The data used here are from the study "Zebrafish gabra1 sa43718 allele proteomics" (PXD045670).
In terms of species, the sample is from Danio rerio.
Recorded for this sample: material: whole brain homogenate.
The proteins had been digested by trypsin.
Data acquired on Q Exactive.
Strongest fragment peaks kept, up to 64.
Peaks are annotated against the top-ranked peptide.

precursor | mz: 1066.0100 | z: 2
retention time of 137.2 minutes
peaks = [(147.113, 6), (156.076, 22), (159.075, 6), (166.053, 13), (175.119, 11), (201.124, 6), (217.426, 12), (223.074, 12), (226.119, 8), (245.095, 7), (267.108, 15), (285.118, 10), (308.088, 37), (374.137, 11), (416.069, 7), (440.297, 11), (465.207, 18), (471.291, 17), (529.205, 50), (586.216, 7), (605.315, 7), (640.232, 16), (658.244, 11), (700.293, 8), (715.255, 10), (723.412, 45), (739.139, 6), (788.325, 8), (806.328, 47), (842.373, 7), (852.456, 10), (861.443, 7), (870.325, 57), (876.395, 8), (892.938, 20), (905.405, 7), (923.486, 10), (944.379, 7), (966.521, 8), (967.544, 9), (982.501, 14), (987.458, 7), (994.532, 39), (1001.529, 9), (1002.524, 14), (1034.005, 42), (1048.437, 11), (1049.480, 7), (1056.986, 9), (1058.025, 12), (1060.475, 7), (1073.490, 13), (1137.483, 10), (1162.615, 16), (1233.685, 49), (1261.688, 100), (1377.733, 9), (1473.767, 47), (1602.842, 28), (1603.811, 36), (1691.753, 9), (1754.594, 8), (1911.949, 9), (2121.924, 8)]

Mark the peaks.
{"156.076": "y1", "245.095": "internal-PM[Oxidation]", "267.108": "y2-H2O", "285.118": "y2", "374.137": "internal-EPM[Oxidation]", "440.297": "b4", "465.207": "y4-CH4SO", "529.205": "y4", "586.216": "internal-PDEPM[Oxidation]", "640.232": "y5-H2O", "658.244": "y5", "715.255": "internal-PDEPM[Oxidation]E", "723.412": "b7", "806.328": "y7-CH4SO", "852.456": "b8", "870.325": "y7", "923.486": "b9", "994.532": "b10", "1034.005": "precursor-CH4SO++", "1056.986": "precursor-H2O++", "1073.490": "y10-CH4SO", "1137.483": "y10", "1162.615": "b12", "1233.685": "a13", "1261.688": "b13", "1473.767": "b15", "1911.949": "b19-CH4SO"}

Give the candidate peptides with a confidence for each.
RVALPADEAAPAVPDEPM[Oxidation]EH
Estimated confidence: 0.99

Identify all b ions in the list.
b4, b7, b8, b9, b10, b12, b13 and b15.